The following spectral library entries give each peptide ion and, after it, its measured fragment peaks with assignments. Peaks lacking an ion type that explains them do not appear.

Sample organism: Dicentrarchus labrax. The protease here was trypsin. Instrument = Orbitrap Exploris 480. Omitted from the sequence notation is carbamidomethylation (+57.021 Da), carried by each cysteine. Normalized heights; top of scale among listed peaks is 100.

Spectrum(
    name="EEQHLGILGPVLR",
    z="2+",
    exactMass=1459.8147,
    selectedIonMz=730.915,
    ions=[(175.119, 12, "y1"), (223.156, 4, "internal-HL-CO"), (231.097, 3, "a2"), (241.082, 5, "b2-H2O"), (251.150, 7, "internal-HL"), (258.108, 2, "internal-EQ"), (259.091, 2, "b2"), (266.125, 4, "internal-QH"), (271.176, 2, "y2-NH3"), (288.202, 3, "y2"), (369.140, 4, "b3-H2O"), (379.212, 2, "internal-QHL"), (387.151, 5, "b3"), (484.324, 5, "y4"), (496.215, 12, "a4"), (506.199, 14, "b4-H2O"), (524.211, 24, "b4"), (537.843, 16, "y10^2+"), (541.346, 24, "y5"), (609.299, 10, "a5"), (619.284, 6, "b5-H2O"), (637.294, 16, "b5"), (654.430, 28, "y6"), (676.306, 4, "b6-H2O"), (694.314, 8, "b6"), (721.910, 24, "prec-H2O^2+"), (767.513, 10, "y7"), (789.383, 4, "b7-H2O"), (824.536, 100, "y8"), (902.475, 2, "b8-H2O"), (920.477, 4, "b8"), (937.620, 49, "y9"), (1074.679, 17, "y10")]
)
Chance of being right: 99%

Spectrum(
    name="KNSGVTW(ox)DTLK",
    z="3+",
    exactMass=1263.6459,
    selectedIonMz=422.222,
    ions=[(129.102, 99, "y1-H2O"), (130.086, 39, "y1-NH3"), (147.113, 85, "y1"), (243.145, 27, "b2"), (260.197, 29, "y2"), (339.676, 19, "y5^2+"), (361.244, 43, "y3"), (370.168, 30, "b4-NH3"), (387.198, 63, "b4"), (458.269, 34, "a5"), (469.242, 20, "b5-NH3"), (476.272, 94, "y4"), (486.268, 84, "b5"), (678.346, 100, "y5"), (779.389, 54, "y6")]
)
Chance of being right: 90%

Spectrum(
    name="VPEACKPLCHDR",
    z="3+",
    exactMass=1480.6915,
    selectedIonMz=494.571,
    ions=[(133.043, 7, "C(cam) immonium"), (169.134, 9, "a2"), (175.119, 24, "y1"), (197.129, 8, "b2"), (298.140, 7, "internal-PEA"), (399.193, 10, "y6^2+"), (427.206, 7, "y3"), (461.549, 100, "y11^3+"), (463.236, 9, "y7^2+"), (543.253, 10, "y8^2+"), (578.772, 41, "y9^2+"), (586.268, 5, "internal-PEACK"), (587.236, 15, "y4"), (643.293, 45, "y10^2+"), (691.819, 23, "y11^2+"), (700.320, 7, "y5"), (797.373, 71, "y6"), (925.473, 9, "y7")]
)
Chance of being right: 99%